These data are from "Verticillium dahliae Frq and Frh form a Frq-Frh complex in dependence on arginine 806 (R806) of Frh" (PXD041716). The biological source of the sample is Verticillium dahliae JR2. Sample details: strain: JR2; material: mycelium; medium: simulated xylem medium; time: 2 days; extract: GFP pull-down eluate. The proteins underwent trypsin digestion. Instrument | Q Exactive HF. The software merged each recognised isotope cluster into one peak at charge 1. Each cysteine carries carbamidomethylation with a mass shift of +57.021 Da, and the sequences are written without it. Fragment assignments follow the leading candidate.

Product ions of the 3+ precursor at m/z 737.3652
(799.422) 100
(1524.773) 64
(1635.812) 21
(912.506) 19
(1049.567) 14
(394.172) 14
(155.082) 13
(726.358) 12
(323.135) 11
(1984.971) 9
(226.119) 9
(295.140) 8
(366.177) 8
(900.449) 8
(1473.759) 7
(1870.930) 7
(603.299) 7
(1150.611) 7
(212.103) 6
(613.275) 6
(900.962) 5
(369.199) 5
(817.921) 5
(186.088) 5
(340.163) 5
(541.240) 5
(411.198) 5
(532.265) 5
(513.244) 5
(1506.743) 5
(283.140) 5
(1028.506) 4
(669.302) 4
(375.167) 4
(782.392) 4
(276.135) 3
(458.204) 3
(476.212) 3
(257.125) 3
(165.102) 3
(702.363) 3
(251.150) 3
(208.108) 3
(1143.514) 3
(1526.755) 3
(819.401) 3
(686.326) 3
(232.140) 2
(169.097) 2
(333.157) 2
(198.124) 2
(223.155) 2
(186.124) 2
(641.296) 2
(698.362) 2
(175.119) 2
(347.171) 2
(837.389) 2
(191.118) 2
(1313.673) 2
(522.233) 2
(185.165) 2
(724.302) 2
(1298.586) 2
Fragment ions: 155.08 b2, 169.10 internal-PA, 175.12 y1, 186.09 internal-AN, 198.12 a3, 208.11 b3-H2O, 212.10 internal-PN, 223.16 internal-HL-CO, 226.12 b3, 232.14 y2, 251.15 internal-HL, 257.13 internal-ANA, 276.14 internal-FQ, 283.14 internal-PAN, 323.14 b4-NH3, 333.16 internal-NAF, 340.16 b4, 347.17 internal-AFQ, 369.20 y3, 375.17 internal-PNY, 394.17 b5-NH3, 411.20 b5, 476.21 internal-PNYT, 532.27 y4, 541.24 b6-NH3, 603.30 y5, 613.28 internal-PNYTH, 669.30 b7-NH3, 686.33 b7, 702.36 y6, 726.36 internal-PNYTHL, 782.39 y7-NH3, 799.42 y7, 817.92 y14-H2O²⁺, 900.45 y15²⁺, 912.51 y8, 1028.51 y18²⁺, 1049.57 y9, 1143.51 b11-H2O, 1150.61 y10, 1298.59 b12, 1313.67 y11, 1506.74 y13-H2O, 1524.77 y13, 1635.81 y14-NH3, 1870.93 y16, 1984.97 y17
Call: GPANAFQPNYTHLPVAYHGR (confidence 99%)
Molecular formula: C101H144N30O27
Theoretical neutral mass: 2209.0817 Da
Error: -3.6 ppm
Share of listed intensity explained: 88%
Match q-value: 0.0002
Residues whose order the peaks leave open: G1-P2, F6-Q7, P8-N9